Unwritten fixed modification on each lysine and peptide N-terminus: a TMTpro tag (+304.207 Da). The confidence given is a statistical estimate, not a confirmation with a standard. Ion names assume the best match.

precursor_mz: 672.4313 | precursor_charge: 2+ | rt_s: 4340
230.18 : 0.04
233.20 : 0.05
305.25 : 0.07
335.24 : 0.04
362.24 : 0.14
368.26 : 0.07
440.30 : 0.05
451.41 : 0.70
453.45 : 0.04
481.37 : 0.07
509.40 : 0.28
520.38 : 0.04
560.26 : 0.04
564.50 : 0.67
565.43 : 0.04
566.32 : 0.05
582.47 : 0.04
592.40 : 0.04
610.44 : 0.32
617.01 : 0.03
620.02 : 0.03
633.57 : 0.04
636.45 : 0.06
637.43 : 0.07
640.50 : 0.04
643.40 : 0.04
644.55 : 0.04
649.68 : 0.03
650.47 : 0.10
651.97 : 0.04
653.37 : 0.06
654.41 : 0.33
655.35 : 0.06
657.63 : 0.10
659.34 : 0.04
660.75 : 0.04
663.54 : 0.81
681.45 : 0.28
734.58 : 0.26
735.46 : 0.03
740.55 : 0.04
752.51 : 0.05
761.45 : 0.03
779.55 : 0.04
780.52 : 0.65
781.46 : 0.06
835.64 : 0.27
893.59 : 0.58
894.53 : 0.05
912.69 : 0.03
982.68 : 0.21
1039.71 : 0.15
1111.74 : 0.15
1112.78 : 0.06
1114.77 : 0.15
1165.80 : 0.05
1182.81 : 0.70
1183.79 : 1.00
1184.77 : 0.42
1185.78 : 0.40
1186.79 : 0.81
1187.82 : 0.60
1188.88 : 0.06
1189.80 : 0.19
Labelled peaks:
y1+ +K	451.41
y2+ +L	564.50
y4+ +AV	734.58
y5+ +T	835.64
y6+ +F	982.68
b1+ +G	362.24
b2+ +F	509.40
b3+ +T	610.44
b4+ +A	681.45
b5+ +V	780.52
b6+ +L	893.59
b3-H2O+	592.40
a2+	481.37
a3+	582.47
a5+	752.51
y2+ M+1	565.43
y4+ M+1	735.46
b5+ M+1	781.46
b6+ M+1	894.53
Potential peptides: {"GFTAVLK": "99%"}
Mods: only the fixed ones | Formula: C51[13C]14H108N10[15N]4O15 | Monoisotopic mass: 1342.8470 Da | Intensity explained: 39% | Bond coverage: 6 of 6 | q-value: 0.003 | Precursor neutral mass: 1342.848 Da

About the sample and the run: Sample from Drosophila melanogaster. The proteins had been digested by trypsin. Spectra were recorded on Orbitrap Fusion Lumos using CID fragmentation. Low-resolution MS/MS; allow 0.5 m/z on fragment masses.